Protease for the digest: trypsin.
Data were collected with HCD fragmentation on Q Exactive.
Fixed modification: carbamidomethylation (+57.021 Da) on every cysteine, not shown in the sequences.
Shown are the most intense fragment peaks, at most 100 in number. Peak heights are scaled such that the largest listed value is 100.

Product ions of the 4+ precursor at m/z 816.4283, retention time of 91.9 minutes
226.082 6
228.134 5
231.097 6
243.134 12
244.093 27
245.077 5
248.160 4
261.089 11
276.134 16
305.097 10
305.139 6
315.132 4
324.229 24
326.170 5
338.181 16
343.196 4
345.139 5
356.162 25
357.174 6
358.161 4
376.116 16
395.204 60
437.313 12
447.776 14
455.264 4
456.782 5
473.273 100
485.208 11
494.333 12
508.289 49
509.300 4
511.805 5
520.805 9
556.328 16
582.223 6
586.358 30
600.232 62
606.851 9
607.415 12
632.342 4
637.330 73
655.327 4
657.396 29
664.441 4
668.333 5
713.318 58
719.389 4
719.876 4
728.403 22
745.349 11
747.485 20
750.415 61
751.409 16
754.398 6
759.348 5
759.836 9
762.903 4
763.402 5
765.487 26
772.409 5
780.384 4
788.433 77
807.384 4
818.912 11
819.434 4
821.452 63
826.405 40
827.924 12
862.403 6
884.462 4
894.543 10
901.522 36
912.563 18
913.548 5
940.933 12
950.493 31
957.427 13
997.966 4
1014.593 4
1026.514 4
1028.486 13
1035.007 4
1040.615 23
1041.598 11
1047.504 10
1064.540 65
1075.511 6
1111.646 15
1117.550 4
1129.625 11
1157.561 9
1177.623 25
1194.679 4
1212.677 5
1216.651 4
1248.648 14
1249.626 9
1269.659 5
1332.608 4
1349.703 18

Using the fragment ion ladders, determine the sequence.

The neutral mass of the precursor (m/z 816.4283, 4+) is 3261.684 Da.

The y-ion series, read from the C-terminus, with a start of 19.018 (water plus a proton):
y2 338.181: +319.163 = possibly R + Y
y3 395.204: +57.023 = G
y4 508.289: +113.085 = L/I
y5 637.330: +129.041 = E
y6 750.415: +113.085 = L/I
y7 821.452: +71.037 = A
y8 950.493: +129.041 = E
y9 1064.540: +114.047 = N
y10 1177.623: +113.083 = L/I
y11 1248.648: +71.025 = A
y12 1349.703: +101.055 = T
Subtracting the last y ion from MH+: 1912.99 = unidentified residues

Beginning at a proton (1.007), read the b ions from the N-terminus:
b? 324.229: +323.222 = unidentified residues
b? 437.313: +113.084 = L/I
b? 494.333: +57.020 = G
b? 607.415: +113.082 = L/I
b? 664.441: +57.026 = G
b? 765.487: +101.046 = T
b? 912.563: +147.076 = F
b? 1040.615: +128.052 = Q
b? 1111.646: +71.031 = A

Given the precursor mass, the b ion at 1111.646 and the y ion at 1349.703 break bonds that are 802.35 apart: unidentified residues

These steps get as far as <gap 323.222>LGLGTFQA<gap 802.35>TALNEALELG<gap 319.163>, leaving the gaps open. Each L may be isoleucine.

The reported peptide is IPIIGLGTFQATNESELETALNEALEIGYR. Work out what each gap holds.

Gap 323.222 -> IPI (323.221)
Gap 802.35 -> TNESELE (802.334)
Gap 319.163 -> YR (319.164)
Calculated mass 3261.677 Da; observed 3261.684 Da.

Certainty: 0.99
Fragment assignments: 338.181 is y2, 395.204 is y3, 508.289 is y4, 637.330 is y5, 750.415 is y6, 821.452 is y7, 950.493 is y8, 1064.540 is y9, 1177.623 is y10, 1248.648 is y11, 1349.703 is y12, 324.229 is b3, 437.313 is b4, 494.333 is b5, 607.415 is b6, 664.441 is b7, 765.487 is b8, 912.563 is b9, 1040.615 is b10, 1111.646 is b11, 1047.504 is y9-NH3, 747.485 is b8-H2O, 894.543 is b9-H2O, 1194.679 is b12-H2O, 226.082 is int NE-H2O, 228.134 is int LN, 231.097 is int ET, 243.134 is int EL, 244.093 is int NE, 276.134 is int FQ, 315.132 is int NEA, 345.139 is int TNE, 357.174 is int LNE